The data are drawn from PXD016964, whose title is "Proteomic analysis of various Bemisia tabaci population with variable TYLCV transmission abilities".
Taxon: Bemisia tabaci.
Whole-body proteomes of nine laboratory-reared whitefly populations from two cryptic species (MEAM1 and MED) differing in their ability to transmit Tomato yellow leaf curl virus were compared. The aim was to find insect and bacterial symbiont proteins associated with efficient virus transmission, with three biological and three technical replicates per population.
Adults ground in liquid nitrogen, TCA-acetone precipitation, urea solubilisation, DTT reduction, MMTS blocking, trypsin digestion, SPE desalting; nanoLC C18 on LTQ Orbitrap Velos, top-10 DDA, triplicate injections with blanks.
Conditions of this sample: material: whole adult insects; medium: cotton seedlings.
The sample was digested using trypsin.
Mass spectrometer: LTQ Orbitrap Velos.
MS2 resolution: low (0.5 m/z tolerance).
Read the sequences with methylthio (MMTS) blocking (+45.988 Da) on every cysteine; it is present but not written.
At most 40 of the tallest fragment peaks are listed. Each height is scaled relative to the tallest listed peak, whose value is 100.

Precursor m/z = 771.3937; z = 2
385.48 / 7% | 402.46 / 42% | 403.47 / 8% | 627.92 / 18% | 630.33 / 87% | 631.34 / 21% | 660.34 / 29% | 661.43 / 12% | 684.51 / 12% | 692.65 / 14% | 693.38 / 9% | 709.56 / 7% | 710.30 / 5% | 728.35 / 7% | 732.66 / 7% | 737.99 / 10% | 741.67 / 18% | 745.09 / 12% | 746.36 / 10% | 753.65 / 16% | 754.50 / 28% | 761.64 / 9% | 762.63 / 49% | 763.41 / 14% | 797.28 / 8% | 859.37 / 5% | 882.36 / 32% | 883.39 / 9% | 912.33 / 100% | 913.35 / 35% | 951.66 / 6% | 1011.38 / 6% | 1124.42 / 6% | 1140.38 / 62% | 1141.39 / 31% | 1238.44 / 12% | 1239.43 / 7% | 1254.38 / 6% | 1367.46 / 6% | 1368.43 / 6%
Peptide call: FRNLEHDLDNIR 99%
Precursor error: -1.2 ppm
Share of listed intensity explained: 79%
Backbone bonds with an ion: 9 of 11
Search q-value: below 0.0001
Protein match: Myosin heavy chain, muscle (BEMITA_LOCUS1370, A0A9P0A0Z4)
Position in protein: 1335-1346
Taxon: Bemisia tabaci
Interpreted peaks:
385.48 / 7% <n/a> | 402.46 / 42% <y3> | 403.47 / 8% <y3 isotope> | 627.92 / 18% <b10++> | 630.33 / 87% <y5> | 631.34 / 21% <y5 isotope> | 660.34 / 29% <b5> | 661.43 / 12% <b5 isotope> | 684.51 / 12% <b11++> | 692.65 / 14% <n/a> | 693.38 / 9% <n/a> | 709.56 / 7% <n/a> | 710.30 / 5% <n/a> | 728.35 / 7% <y6-NH3> | 732.66 / 7% <n/a> | 737.99 / 10% <n/a> | 741.67 / 18% <n/a> | 745.09 / 12% <y6> | 746.36 / 10% <n/a> | 753.65 / 16% <n/a> | 754.50 / 28% <n/a> | 761.64 / 9% <n/a> | 762.63 / 49% <precursor-H2O++> | 763.41 / 14% <n/a> | 797.28 / 8% <b6> | 859.37 / 5% <n/a> | 882.36 / 32% <y7> | 883.39 / 9% <y7 isotope> | 912.33 / 100% <b7> | 913.35 / 35% <b7 isotope> | 951.66 / 6% <n/a> | 1011.38 / 6% <y8> | 1124.42 / 6% <y9> | 1140.38 / 62% <b9> | 1141.39 / 31% <b9 isotope> | 1238.44 / 12% <y10> | 1239.43 / 7% <y10 isotope> | 1254.38 / 6% <b10> | 1367.46 / 6% <b11> | 1368.43 / 6% <b11 isotope>